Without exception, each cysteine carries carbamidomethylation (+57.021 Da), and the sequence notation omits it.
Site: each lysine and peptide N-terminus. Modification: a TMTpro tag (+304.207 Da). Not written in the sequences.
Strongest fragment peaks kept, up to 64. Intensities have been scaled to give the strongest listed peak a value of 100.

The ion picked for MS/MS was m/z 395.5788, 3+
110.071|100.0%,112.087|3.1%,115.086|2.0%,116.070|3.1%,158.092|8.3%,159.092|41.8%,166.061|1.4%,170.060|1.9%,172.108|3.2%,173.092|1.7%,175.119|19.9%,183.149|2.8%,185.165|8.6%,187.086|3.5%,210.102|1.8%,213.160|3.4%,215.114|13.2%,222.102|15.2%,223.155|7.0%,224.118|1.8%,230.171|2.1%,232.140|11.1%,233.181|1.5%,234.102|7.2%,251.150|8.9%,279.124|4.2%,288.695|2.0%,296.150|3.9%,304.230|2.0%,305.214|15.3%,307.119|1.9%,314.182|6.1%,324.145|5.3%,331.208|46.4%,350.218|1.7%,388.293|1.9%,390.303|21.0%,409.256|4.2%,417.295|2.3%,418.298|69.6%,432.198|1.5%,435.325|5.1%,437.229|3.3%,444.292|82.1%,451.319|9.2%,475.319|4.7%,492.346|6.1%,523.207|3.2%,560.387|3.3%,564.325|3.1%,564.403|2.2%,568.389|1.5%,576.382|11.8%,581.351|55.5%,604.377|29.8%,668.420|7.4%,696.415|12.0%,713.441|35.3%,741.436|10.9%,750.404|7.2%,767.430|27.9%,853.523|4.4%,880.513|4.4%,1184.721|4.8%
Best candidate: LWHLVGR (0.99)
PTMs: only the fixed ones | Matched intensity: 83% | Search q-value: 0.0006 | Source protein: tRNA (34-2'-O)-methyltransferase regulator WDR6 (Wdr6, Q5XFW6) | Protein's organism: Rattus norvegicus
Identified fragments: imm H (110.071), imm R-NH3 (112.087), y1-NH3 (158.092), imm W (159.092), y1 (175.119), internal LV-CO (185.165), internal LV (213.160), y2-NH3 (215.114), internal HL-CO (223.155), y2 (232.140), internal HL (251.150), internal WH-CO (296.150), whole tag (305.214), y3-NH3 (314.182), internal WH (324.145), y3 (331.208), internal HLV (350.218), a1 (390.303), b1 (418.298), internal WHL (437.229), y4 (444.292), y5-NH3 (564.325), a2 (576.382), y5 (581.351), b2 (604.377), a3 (713.441), b3 (741.436), y6-NH3 (750.404), y6 (767.430), precursor (1184.721)

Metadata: The biological material was derived from Rattus norvegicus. Enzyme used for proteolysis: trypsin. Which instrument? Q Exactive HF.